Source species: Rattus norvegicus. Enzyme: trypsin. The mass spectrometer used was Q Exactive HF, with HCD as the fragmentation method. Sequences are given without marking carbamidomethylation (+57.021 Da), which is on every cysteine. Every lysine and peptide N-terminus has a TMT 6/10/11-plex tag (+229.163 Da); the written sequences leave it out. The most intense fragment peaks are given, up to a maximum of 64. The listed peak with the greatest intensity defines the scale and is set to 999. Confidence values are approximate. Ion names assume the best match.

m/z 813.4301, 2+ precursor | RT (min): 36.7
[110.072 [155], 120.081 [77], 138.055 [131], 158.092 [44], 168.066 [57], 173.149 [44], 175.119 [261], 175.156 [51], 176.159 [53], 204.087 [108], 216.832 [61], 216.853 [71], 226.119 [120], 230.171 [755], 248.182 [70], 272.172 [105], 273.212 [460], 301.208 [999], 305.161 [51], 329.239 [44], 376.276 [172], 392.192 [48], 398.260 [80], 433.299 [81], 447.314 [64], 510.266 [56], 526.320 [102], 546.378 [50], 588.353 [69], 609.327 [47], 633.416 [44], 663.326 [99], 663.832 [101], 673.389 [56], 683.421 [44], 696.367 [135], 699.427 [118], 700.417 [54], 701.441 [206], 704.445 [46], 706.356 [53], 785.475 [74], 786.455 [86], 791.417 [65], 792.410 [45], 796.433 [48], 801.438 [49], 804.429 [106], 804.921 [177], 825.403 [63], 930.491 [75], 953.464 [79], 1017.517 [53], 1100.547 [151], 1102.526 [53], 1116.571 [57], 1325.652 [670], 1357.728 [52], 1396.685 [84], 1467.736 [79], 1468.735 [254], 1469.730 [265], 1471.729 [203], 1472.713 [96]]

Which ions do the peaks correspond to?
175.119	y1
510.266	y4
609.327	y5
696.367	y6
825.403	y7
953.464	y8
1100.547	y9
1325.652	y11
663.326	y11++
301.208	b1
398.260	b2
526.320	b3
673.389	b4
801.438	b5
930.491	b6
1017.517	b7
1116.571	b8
158.092	y1-NH3
305.161	y2-NH3
392.192	y3-NH3
273.212	a1
804.429	precursor-H2O++
804.921	precursor-NH3++
226.119	internal-PQ
120.081	immonium F
230.171	whole tag
663.832	y11++ isotope

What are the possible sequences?
APQFQESVTSFR, very strong